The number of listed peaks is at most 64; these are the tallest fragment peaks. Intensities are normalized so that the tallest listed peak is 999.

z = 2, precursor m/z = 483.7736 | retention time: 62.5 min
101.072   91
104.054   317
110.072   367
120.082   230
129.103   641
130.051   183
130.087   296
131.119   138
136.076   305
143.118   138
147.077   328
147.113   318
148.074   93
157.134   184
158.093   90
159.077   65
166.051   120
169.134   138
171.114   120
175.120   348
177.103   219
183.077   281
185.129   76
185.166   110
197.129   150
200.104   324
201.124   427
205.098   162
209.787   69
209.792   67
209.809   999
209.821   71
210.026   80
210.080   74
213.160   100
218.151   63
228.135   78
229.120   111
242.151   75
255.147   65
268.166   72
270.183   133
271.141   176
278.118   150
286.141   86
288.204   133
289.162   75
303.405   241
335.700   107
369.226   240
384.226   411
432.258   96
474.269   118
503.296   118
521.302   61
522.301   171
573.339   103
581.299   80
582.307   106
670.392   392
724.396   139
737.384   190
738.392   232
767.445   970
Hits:
1. AQPPVGELR (confidence 99%)
Molecular formula: C42H71N13O13; Matched intensity: 27%; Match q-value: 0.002
Ion assignments: y7 = 767.445, y7 2+ = 384.226, y6 = 670.392, y1 = 175.120, b2 = 200.104, b2-NH3 = 183.077, y2 = 288.204, y4 = 474.269, y6 2+ = 335.700, y5 = 573.339, Imm-Q = 101.072, y1-NH3 = 158.093, internal-VGE = 286.141

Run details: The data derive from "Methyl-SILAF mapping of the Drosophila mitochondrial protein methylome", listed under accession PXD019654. Organism(s): Drosophila melanogaster. Proteins were subjected to digestion with trypsin. Ion dissociation was performed by HCD.